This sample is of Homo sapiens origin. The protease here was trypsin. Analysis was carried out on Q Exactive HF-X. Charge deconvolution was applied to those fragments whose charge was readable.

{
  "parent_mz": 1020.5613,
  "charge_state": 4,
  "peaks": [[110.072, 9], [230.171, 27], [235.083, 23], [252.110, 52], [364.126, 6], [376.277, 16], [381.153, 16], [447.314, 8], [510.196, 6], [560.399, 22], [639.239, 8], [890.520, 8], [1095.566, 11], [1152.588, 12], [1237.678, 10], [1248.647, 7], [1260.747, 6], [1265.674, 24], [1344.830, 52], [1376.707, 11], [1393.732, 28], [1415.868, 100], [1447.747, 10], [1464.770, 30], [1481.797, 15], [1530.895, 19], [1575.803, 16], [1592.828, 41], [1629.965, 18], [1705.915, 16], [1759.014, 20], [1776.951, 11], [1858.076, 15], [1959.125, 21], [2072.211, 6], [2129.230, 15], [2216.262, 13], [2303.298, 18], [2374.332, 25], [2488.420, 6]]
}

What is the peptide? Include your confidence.
NHEEEVK[+229.1629]GLQAQIASSGLTVEVDAPK[+229.1629]SQDLAK[+229.1629]
Certainty: secure

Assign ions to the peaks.
H immonium (110.072); tag ion (230.171); b2-NH3 (235.083); b2 (252.110); b3-NH3 (364.126); y1 (376.277); b3 (381.153); y2 (447.314); b4 (510.196); y3 (560.399); b5 (639.239); y6 (890.520); b7 (1095.566); b8 (1152.588); a9 (1237.678); b9-NH3 (1248.647); b9 (1265.674); y8 (1344.830); b10-NH3 (1376.707); b10 (1393.732); y9 (1415.868); b11-NH3 (1447.747); b11 (1464.770); y10 (1530.895); b12-NH3 (1575.803); b12 (1592.828); y11 (1629.965); b13 (1705.915); y12 (1759.014); b14 (1776.951); y13 (1858.076); y14 (1959.125); y15 (2072.211); y16 (2129.230); y17 (2216.262); y18 (2303.298); y19 (2374.332)

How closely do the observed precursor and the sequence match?
That is an error of +0.1 ppm, since the calculated m/z is 1020.5611.

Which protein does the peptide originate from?
Keratin, type I cytoskeletal 18 (KRT18, P05783), residues 216 to 247.

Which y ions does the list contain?
y1, y2, y3, y6, y8, y9, y10, y11, y12, y13, y14, y15, y16, y17, y18 and y19.